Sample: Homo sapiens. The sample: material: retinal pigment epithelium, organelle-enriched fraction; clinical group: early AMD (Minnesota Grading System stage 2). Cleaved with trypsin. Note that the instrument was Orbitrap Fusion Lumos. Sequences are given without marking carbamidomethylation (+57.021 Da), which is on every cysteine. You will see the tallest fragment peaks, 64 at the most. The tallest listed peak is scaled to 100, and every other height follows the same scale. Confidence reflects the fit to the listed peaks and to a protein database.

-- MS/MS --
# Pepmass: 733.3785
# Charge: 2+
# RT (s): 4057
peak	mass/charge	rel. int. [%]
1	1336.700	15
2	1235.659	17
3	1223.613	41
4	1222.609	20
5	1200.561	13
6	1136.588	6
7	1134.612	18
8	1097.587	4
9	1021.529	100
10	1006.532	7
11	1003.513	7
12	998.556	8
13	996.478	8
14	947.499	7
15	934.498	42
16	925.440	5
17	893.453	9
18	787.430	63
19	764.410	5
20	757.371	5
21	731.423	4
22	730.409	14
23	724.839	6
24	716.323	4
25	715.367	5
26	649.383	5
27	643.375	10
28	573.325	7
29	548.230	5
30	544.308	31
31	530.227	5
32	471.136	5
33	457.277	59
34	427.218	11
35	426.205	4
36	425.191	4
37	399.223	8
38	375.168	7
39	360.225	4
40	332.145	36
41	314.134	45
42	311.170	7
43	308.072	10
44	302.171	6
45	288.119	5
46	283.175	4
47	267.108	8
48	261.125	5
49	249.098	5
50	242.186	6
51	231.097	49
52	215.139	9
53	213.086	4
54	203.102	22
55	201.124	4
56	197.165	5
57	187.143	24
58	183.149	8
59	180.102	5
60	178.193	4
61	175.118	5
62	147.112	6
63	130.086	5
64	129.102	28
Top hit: TETISFGSVSPGGVK, very strong, 99%
Chemical formula: C64H104N16O23
Precursor mass error: -2.4 ppm
Intensity explained: 68%
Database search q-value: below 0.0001
Protein match: Band 4.1-like protein 3 (EPB41L3, Q9Y2J2)
Observed mass: 1464.742 Da
Residues the ladder does not order: T1-E2, G12-V14
Ions assigned: 129.102 [y_1-H2O], 130.086 [y_1-NH3], 147.112 [y_1], 187.143 [int TI-CO], 201.124 [int IS], 203.102 [a_2], 213.086 [b_2-H2O], 215.139 [int TI], 231.097 [b_2], 302.171 [int TIS], 311.170 [int PGGV], 314.134 [b_3-H2O], 332.145 [b_3], 360.225 [y_4], 427.218 [b_4-H2O], 457.277 [y_5], 544.308 [y_6], 643.375 [y_7], 730.409 [y_8], 787.430 [y_9], 934.498 [y_10], 1003.513 [y_11-H2O], 1021.529 [y_11], 1134.612 [y_12], 1235.659 [y_13]